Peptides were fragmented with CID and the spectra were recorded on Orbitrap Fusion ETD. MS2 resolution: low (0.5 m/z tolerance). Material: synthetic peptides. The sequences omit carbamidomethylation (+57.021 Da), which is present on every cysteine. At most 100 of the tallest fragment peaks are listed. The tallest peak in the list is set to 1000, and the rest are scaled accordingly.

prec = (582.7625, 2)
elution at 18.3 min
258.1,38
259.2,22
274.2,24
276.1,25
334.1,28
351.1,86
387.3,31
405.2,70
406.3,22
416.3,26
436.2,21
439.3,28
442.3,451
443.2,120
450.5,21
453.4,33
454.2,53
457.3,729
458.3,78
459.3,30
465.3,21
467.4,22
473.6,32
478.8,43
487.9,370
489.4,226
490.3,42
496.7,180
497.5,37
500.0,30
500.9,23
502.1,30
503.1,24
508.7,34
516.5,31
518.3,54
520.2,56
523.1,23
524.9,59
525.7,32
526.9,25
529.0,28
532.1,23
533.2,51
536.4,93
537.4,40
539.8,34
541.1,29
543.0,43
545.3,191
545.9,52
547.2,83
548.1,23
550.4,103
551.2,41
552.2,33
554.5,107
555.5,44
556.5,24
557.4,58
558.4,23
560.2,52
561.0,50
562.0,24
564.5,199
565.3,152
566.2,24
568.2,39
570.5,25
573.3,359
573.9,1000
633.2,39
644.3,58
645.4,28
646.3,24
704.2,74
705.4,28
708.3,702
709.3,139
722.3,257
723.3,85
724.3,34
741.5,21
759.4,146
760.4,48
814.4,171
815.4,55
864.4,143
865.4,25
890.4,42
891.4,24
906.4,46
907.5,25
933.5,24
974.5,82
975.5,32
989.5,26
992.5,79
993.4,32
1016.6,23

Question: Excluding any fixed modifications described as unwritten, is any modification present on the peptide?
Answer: Nope.

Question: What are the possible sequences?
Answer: ATQRPPYCDG
Confidence in the match: near certain, 99%

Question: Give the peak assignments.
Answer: y3 351.1 | y6 708.3 | y7 864.4 | y8 992.5 | y8(2+) 496.7 | y9(2+) 547.2 | b4 457.3 | b5 554.5 | b7 814.4 | b8 974.5 | b9(2+) 545.3 | b4-H2O 439.3 | b8(2+) or y8-H2O(2+) 487.9 | b5-H2O or b9-H2O(2+) 536.4 | parent-H2O(2+) 573.9 | b4 isotope 458.3 | b5 isotope 555.5 | y6 isotope 709.3 | b7 isotope 815.4 | y7 isotope 865.4 | y8 isotope 993.4